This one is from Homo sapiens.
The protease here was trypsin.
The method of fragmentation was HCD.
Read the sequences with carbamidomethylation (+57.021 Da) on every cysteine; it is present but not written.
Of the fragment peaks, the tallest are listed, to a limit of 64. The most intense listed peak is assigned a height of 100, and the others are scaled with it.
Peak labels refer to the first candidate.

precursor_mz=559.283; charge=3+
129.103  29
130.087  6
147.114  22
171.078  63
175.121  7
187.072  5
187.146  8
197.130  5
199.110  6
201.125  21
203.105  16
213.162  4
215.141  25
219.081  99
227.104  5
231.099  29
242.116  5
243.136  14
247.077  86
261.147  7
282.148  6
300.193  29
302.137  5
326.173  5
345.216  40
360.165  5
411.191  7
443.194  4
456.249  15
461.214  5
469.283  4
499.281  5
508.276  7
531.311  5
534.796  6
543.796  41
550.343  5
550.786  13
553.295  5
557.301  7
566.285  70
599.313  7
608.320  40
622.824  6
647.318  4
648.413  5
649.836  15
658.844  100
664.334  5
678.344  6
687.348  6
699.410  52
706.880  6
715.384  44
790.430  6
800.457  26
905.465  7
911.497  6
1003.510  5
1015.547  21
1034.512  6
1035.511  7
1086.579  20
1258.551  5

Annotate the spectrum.
129.103 = y1-H2O; 130.087 = y1-NH3; 147.114 = y1; 187.146 = int(IT-CO); 197.130 = int(IT-H2O); 199.110 = int(TP); 203.105 = int(TE-CO); 215.141 = int(IT); 219.081 = a2; 227.104 = int(EP); 231.099 = int(TE); 247.077 = b2; 302.137 = int(TEA); 345.216 = y3; 360.165 = b3; 443.194 = b4-H2O; 456.249 = y4-H2O; 461.214 = b4; 508.276 = y9²⁺; 534.796 = y10-H2O²⁺; 543.796 = y10²⁺; 599.313 = y11-H2O²⁺; 608.320 = y11²⁺; 649.836 = y12-H2O²⁺; 658.844 = y12²⁺; 699.410 = y6; 706.880 = y13-NH3²⁺; 715.384 = y13²⁺; 800.457 = y7; 911.497 = y8-NH3; 1015.547 = y9; 1086.579 = y10

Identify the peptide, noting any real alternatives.
* DMITEASQTPKEPTK (confidence 0.99)

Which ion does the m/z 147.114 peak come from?
m/z 147.114 is identified as y1, representing the last residue (K), charge 1+.

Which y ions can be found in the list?
y1, y3, y6, y7, y9, y10, y11, y12 and y13.

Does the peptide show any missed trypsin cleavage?
Uncut after K11; total 1.